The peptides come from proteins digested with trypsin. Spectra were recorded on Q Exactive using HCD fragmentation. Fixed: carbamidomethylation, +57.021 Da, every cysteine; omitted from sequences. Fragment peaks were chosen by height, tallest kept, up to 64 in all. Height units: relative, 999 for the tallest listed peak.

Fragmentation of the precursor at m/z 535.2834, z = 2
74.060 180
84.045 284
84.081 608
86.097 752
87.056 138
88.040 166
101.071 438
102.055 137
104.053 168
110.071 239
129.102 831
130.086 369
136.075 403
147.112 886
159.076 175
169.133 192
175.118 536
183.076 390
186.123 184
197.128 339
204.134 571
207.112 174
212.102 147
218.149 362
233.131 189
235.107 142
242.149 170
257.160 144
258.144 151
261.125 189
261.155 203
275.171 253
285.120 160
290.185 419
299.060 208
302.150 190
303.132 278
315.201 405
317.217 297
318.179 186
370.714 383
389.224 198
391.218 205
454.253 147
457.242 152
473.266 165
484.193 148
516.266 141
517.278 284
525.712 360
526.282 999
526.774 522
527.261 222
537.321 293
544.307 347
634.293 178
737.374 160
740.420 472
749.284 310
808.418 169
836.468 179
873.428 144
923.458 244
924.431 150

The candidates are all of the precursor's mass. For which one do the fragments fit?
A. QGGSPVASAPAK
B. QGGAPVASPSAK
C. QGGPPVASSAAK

A. b and y ions matched: 8 for A, 3 for B and 3 for C.

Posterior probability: 99%
Labelled peaks: Imm-Q-NH3 at 84.045, Imm-K-NH3 at 84.081, a1 at 101.071, y1-H2O at 129.102, y1-NH3 at 130.086, y1 at 147.112, y2 at 218.149, int VAS at 258.144, y3 at 315.201, y8++ at 370.714, y5 at 473.266, precursor-H2O++ at 526.282, precursor-NH3++ at 526.774, y6 at 544.307, y8 at 740.420, b11 at 923.458